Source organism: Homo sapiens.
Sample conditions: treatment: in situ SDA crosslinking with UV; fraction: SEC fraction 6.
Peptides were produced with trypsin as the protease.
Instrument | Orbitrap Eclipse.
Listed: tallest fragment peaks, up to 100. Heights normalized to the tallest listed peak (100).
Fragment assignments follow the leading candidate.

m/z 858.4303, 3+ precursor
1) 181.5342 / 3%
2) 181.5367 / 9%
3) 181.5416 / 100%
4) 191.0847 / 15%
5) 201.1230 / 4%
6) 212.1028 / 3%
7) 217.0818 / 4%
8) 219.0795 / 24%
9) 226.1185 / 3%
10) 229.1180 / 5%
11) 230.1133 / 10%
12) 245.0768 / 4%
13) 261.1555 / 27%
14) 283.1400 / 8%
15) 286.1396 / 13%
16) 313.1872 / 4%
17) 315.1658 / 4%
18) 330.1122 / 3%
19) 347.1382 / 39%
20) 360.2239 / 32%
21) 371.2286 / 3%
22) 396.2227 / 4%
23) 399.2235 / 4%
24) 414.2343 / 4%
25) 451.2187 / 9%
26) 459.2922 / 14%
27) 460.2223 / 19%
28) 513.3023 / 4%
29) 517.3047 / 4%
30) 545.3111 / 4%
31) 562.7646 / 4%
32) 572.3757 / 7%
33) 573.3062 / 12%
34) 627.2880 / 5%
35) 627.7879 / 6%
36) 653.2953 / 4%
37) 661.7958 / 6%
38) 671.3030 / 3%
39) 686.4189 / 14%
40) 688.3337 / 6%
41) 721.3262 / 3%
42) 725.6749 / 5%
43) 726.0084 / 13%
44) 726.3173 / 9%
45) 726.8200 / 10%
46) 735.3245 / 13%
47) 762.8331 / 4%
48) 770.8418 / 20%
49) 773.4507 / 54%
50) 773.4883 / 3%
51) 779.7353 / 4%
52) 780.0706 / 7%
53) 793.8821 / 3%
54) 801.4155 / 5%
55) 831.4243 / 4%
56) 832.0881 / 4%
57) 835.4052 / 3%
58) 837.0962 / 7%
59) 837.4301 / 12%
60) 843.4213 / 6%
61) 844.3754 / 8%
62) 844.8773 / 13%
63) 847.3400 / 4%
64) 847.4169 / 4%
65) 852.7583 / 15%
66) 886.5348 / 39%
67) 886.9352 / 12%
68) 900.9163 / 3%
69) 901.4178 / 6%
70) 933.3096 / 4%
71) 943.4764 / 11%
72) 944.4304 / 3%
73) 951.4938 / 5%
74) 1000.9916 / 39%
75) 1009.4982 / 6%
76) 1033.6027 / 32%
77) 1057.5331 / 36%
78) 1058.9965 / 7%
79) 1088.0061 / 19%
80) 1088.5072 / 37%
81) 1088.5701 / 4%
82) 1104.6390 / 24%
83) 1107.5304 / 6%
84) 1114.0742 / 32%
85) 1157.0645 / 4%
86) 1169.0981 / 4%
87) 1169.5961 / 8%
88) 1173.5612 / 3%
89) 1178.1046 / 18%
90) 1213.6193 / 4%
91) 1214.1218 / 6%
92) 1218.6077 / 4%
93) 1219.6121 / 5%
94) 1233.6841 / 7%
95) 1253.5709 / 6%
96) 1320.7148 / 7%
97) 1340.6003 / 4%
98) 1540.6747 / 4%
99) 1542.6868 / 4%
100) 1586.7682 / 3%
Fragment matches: y7+ (773.4507) | y18++ (1000.9916) | y8+ (886.5348) | b3+ (347.1382) | y19++ (1057.5331) | y9+ (1033.6027) | y3+ (360.2239) | y20++ (1114.0742) | y2+ (261.1555) | b2+ (219.0795) | y10+ (1104.6390) | b4+ (460.2223) | y21++ (1178.1046) | parent-NH3+++ (852.7583) | a2+ (191.0847) | y6+ (686.4189) | y4+ (459.2922) | parent-CH4SO+++ iso1 (837.4301) | b5+ (573.3062) | y16++ (886.9352) | y17++ (943.4764) | y21-NH3++ (1169.5961) | b3-CH4SO+ (283.1400) | y5+ (572.3757) | y12+ (1320.7148) | parent-CH4SO+++ (837.0962) | y11+ (1233.6841) | b6+ (688.3337) | y22++ iso1 (1214.1218) | y15++ (843.4213) | b11+ (1253.5709) | b7+ (801.4155) | int. LD (229.1180) | y9++ (517.3047) | int. SNLV (414.2343) | int. LS (201.1230) | b14+ (1540.6747) | int. AQL (313.1872) | b4-CH4SO+ (396.2227) | b12+ (1340.6003) | int. LSN (315.1658) | y22++ (1213.6193) | a5+ (545.3111) | int. ES (217.0818) | y21-H2O++ (1169.0981) | b6-NH3+ (671.3030) | y14++ (793.8821) | b3-NH3+ (330.1122) | y14+ (1586.7682)
Plausible peptides: {"M(ox)AQLLDLSVDESEAFLSNLVVNK with a sodium ion in place of a proton (+21.982 Da) (unlocalised)": "very likely"}
Precursor neutral mass: 2572.269 Da